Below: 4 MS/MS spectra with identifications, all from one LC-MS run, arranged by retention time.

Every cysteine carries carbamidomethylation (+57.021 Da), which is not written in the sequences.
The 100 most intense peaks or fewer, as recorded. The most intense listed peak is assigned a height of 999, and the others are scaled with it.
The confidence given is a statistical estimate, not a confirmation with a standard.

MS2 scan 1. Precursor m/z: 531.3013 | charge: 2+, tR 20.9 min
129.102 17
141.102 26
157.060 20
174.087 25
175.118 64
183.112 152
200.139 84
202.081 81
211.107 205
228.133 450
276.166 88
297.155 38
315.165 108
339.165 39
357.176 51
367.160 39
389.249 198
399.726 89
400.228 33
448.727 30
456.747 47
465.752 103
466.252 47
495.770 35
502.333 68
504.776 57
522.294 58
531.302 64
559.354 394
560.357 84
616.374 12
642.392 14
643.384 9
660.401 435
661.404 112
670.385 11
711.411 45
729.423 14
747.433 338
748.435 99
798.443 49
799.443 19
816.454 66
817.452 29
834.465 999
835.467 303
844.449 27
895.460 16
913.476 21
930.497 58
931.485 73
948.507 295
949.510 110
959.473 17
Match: INSSTGIITR
Certainty: 99%
Other possibilities: none in contention
Calculated monoisotopic mass: 1060.5877 Da
Error: +0.4 ppm
Bonds covered: 9 of 9
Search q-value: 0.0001
Observed mass: 1060.588 Da
Fragment assignments: 834.465 -> y8, 228.133 -> b2, 660.401 -> y6, 559.354 -> y5, 747.433 -> y7, 835.467 -> y8+i, 948.507 -> y9, 211.107 -> b2-NH3, 389.249 -> y3, 661.404 -> y6+i, 949.510 -> y9+i, 315.165 -> b3, 465.752 -> y9-H2O^2, 748.435 -> y7+i, 276.166 -> y2, 560.357 -> y5+i, 200.139 -> a2, 202.081 -> int. NS, 931.485 -> y9-NH3, 502.333 -> y4, 816.454 -> y8-H2O, 175.118 -> y1, 531.302 -> precursor^2, 930.497 -> y9-H2O, 522.294 -> precursor-H2O^2, 466.252 -> y9-H2O^2+i, 297.155 -> b3-H2O, 817.452 -> y8-H2O+i, 174.087 -> int. NS-CO, 642.392 -> y6-H2O, 729.423 -> y7-H2O

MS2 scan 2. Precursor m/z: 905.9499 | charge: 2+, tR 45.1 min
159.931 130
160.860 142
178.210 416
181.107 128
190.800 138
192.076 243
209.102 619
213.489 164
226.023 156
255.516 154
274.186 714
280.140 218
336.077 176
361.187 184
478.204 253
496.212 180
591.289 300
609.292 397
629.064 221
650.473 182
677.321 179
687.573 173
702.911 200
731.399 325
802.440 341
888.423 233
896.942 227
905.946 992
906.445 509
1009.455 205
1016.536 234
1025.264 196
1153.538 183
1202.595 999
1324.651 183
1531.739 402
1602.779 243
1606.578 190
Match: AHADTLGEDVATAVADVR
Certainty: 90%
Other possibilities: none in contention
Calculated monoisotopic mass: 1809.8857 Da
Error: -0.3 ppm
Bonds covered: 8 of 17
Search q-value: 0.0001
Observed mass: 1809.885 Da
Fragment assignments: 1202.595 -> y12, 905.946 -> precursor^2, 274.186 -> y2, 209.102 -> b2, 906.445 -> precursor^2+i, 1531.739 -> y15, 609.292 -> b6, 802.440 -> y8, 731.399 -> y7, 591.289 -> b6-H2O, 478.204 -> b5-H2O, 1602.779 -> y16, 1016.536 -> y10, 896.942 -> precursor-H2O^2, 280.140 -> b3, 1009.455 -> b10, 496.212 -> b5, 181.107 -> a2

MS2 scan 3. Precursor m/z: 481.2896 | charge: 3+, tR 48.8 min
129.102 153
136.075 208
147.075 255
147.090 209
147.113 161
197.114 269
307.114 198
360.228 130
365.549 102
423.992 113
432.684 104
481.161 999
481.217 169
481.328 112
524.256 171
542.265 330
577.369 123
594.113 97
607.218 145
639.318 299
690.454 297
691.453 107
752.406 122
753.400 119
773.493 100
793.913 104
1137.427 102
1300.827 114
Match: ARQADPLLFVLAK
Certainty: 90%
Other possibilities: none in contention
Calculated monoisotopic mass: 1440.8453 Da
Error: +1.2 ppm
Bonds covered: 5 of 12
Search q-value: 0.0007
Observed mass: 1440.847 Da
Fragment assignments: 542.265 -> b5, 639.318 -> b6, 690.454 -> y6, 524.256 -> b5-H2O, 147.113 -> y1, 129.102 -> y1-H2O, 360.228 -> int. LFV, 577.369 -> y5, 752.406 -> b7, 691.453 -> y6+i

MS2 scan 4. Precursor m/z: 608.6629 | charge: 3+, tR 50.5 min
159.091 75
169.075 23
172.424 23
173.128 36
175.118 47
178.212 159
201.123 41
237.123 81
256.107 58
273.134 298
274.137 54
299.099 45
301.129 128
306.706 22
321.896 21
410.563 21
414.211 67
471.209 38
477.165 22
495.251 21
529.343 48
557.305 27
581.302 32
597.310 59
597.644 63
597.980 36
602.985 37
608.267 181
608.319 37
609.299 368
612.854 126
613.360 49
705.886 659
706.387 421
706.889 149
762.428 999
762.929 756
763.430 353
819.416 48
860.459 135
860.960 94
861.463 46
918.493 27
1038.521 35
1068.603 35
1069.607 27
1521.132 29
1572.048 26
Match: NWIADRPEIAEQLLR
Certainty: 90%
Other possibilities: none in contention
Calculated monoisotopic mass: 1822.9690 Da
Error: -1.2 ppm
Bonds covered: 6 of 14
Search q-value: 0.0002
Observed mass: 1822.967 Da
Fragment assignments: 762.428 -> y13^2, 762.929 -> y13^2+i, 705.886 -> y12^2, 706.387 -> y12^2+i, 763.430 -> y13^2+2i, 273.134 -> a2, 706.889 -> y12^2+2i, 301.129 -> b2, 612.854 -> y10^2, 159.091 -> Imm-W, 414.211 -> b3, 274.137 -> a2+i, 613.360 -> y10^2+i, 529.343 -> y4, 175.118 -> y1, 602.985 -> precursor-NH3^3, 1068.603 -> y9, 1069.607 -> y9+i

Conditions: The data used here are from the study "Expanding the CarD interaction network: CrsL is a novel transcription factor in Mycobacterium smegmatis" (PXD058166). Derived from Mycolicibacterium smegmatis. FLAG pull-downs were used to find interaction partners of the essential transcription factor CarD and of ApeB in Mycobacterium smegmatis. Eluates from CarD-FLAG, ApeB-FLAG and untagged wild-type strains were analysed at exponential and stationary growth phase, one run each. Recorded for this sample: material: cells; genotype: ApeB-FLAG; treatment: anhydrotetracycline induction; dose: 10 ng/mL anhydrotetracycline; time: stationary phase (24 h); medium: Middlebrook 7H9 with 0.2% glycerol and 0.05% Tween 80; extract: anti-FLAG immunoprecipitation eluate. The protease used was trypsin. MS2 spectra: HCD, acquired on Orbitrap Fusion Lumos.